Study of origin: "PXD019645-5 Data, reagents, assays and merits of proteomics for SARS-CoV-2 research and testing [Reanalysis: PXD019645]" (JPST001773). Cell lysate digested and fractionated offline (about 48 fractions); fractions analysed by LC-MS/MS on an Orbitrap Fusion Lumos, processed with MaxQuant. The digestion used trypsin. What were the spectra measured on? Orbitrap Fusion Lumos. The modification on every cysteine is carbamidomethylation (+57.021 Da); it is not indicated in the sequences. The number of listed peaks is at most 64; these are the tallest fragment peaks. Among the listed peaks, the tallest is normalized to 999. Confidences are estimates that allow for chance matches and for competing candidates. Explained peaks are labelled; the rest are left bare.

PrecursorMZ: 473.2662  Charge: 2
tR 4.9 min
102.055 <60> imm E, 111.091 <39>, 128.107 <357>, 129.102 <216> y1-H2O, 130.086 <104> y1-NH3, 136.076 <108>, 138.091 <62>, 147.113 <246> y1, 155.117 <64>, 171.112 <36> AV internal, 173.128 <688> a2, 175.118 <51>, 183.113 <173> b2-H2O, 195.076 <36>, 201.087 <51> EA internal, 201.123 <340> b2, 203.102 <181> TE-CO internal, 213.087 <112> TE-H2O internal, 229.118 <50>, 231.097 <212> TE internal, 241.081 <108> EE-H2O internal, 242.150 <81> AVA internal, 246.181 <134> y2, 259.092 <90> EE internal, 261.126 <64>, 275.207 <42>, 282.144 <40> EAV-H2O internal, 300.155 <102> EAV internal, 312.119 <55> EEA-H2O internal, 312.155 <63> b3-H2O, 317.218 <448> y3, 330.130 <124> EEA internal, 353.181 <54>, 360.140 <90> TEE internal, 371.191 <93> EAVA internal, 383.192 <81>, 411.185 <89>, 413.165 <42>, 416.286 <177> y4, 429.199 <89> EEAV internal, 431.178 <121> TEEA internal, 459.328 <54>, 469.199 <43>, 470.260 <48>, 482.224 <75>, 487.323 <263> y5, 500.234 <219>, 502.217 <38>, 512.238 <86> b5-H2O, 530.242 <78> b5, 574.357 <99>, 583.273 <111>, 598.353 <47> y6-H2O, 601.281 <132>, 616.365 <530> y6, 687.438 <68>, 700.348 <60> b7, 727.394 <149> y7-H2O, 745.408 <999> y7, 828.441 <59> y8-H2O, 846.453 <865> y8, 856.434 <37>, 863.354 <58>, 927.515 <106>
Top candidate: VTEEAVAVK - firm, 99%
PTMs: none; Calculated monoisotopic mass: 944.5179 Da; Precursor error: -0.0 ppm; Share of listed intensity explained: 77%; Bond coverage: 8 of 8; Neutral mass: 944.518 Da; Residues whose order the peaks leave open: none